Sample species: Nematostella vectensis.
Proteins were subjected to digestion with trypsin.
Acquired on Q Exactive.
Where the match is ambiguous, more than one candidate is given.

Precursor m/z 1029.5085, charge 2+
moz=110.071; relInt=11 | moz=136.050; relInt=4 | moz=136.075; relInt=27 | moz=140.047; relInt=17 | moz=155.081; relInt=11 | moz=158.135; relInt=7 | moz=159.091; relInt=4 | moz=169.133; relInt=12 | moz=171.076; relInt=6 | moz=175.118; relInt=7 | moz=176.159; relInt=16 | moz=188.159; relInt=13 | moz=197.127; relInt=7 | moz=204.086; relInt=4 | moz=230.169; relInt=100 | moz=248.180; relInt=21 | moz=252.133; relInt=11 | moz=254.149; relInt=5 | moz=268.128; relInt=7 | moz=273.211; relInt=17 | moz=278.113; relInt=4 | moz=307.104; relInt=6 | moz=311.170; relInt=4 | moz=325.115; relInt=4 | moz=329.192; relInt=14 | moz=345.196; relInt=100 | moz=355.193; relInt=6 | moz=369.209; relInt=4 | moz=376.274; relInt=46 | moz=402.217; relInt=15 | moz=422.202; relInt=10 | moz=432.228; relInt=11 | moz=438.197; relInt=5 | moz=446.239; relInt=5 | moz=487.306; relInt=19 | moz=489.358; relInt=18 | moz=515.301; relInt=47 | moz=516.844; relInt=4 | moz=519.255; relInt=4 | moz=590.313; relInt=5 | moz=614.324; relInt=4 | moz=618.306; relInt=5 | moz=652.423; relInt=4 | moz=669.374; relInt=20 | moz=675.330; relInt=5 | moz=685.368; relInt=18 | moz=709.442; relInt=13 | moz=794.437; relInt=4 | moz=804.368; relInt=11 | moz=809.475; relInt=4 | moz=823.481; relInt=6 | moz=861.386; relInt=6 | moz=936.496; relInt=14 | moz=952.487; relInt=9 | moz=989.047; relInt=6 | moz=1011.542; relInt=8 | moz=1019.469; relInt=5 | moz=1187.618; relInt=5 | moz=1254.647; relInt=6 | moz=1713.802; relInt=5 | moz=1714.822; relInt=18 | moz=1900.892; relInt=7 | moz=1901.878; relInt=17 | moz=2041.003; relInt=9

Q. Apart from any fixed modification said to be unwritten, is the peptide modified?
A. Reportable modification: yes; a TMT 6/10/11-plex tag on the N-terminus, deamidation on N1 and a TMT 6/10/11-plex tag on K14.

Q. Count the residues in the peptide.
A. Peptide length = 14 residues.

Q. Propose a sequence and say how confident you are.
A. {"[TMT6plex]-N[Deamidated]SWGEGWGMNGYIK[TMT6plex]": "99%"}

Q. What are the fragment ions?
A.
136.075: Imm-Y
159.091: Imm-W
230.169: tag ion
345.196: b1
376.274: y1
432.228: b2
489.358: y2
590.313: a3
618.306: b3
652.423: y3
675.330: b4
709.442: y4
804.368: b5
823.481: y5
861.386: b6
1011.542: y7
1254.647: y9
1713.802: y13

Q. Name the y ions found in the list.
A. y1, y2, y3, y4, y5, y7, y9 and y13.

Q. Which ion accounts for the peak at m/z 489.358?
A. The peak at m/z 489.358 is the ion y2, which here means the last 2 residues (IK), charge 1+.

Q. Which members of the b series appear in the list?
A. b1, b2, b3, b4, b5 and b6.